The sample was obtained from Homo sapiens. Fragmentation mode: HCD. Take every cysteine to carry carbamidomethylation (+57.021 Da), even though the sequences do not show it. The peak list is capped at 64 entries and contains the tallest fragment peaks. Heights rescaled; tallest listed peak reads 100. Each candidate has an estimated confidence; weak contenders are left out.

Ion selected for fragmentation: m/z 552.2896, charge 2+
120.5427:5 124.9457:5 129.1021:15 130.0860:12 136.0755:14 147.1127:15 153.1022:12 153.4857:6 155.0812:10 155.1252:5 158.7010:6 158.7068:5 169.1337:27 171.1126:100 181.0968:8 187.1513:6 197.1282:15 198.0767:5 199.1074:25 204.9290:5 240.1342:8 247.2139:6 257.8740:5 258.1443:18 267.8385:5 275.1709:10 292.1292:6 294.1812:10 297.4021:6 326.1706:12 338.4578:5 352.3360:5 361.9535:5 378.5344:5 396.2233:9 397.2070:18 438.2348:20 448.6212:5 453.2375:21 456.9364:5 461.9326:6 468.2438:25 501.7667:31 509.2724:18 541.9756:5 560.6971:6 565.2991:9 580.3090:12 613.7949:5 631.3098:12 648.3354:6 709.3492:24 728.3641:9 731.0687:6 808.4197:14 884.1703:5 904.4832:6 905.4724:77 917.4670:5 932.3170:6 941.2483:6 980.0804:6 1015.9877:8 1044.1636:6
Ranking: {"TPPVQ[+0.9840]AAYQK": "high"}
Elemental formula: C50H78N12O16
Calculated monoisotopic mass: 1102.5659 Da
Share of listed intensity explained: 72%
Neutral mass: 1102.565 Da
Stretches of unproven order: none
Assigned peaks:
147.1127 y1 +K
275.1709 y2 +Q
438.2348 y3 +Y
509.2724 y4 +A
580.3090 y5 +A
709.3492 y6 +Q[+0.9840]
808.4197 y7 +V
905.4724 y8 +P
453.2375 y8²⁺
501.7667 y9²⁺ +P
199.1074 b2 +TP
129.1021 y1-H2O
130.0860 y1-NH3
258.1443 y2-NH3
181.0968 b2-H2O
648.3354 b7-H2O
171.1126 a2
169.1337 int PV-CO
197.1282 int PV
292.1292 int YQ
294.1812 int PPV
326.1706 int PVQ[+0.9840]
397.2070 int PVQ[+0.9840]A
468.2438 int PVQ[+0.9840]AA
565.2991 int PPVQ[+0.9840]AA
631.3098 int PVQ[+0.9840]AAY
136.0755 imm. Y